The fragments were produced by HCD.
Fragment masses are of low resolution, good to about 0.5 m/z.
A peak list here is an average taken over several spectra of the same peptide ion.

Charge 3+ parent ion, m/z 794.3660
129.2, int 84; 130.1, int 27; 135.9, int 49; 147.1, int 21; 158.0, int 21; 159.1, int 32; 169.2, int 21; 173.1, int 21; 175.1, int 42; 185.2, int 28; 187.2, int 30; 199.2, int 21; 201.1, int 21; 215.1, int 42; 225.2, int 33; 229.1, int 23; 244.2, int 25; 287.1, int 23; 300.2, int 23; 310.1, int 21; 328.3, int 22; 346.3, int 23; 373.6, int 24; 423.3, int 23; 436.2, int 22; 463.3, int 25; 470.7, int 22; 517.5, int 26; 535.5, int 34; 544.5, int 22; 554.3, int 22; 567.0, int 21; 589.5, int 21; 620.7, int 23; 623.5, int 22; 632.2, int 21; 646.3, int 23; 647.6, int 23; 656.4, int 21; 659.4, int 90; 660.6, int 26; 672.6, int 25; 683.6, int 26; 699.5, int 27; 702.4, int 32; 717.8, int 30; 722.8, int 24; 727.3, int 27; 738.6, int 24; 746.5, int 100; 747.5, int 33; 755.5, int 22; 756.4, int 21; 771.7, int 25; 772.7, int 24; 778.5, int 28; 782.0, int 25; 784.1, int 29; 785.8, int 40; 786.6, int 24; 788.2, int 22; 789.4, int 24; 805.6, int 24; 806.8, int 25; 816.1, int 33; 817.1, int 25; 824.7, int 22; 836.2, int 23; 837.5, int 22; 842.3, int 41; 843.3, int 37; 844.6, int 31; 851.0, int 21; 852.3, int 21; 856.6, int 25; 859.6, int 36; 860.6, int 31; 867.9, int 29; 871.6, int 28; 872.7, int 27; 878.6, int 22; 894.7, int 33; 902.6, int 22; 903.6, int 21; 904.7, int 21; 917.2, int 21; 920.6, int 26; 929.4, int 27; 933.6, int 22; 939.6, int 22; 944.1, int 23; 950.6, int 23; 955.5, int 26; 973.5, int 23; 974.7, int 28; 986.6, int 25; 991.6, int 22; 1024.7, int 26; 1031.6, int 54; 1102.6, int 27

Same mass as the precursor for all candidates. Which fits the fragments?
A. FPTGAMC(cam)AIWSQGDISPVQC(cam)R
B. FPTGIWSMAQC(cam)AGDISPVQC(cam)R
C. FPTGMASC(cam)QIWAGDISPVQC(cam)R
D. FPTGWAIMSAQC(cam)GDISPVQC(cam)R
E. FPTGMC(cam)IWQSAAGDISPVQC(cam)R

Answer: B

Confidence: 0.99
Peak annotations:
159.1 → imm W
175.1 → y1
346.3 → b3
463.3 → y3
659.4 → y5
660.6 → y5+i
702.4 → b6
746.5 → y6
747.5 → y6+i
789.4 → b7
859.6 → y7
920.6 → b8
933.6 → y16^2
991.6 → b9
1031.6 → y9
1102.6 → y10 or b10-NH3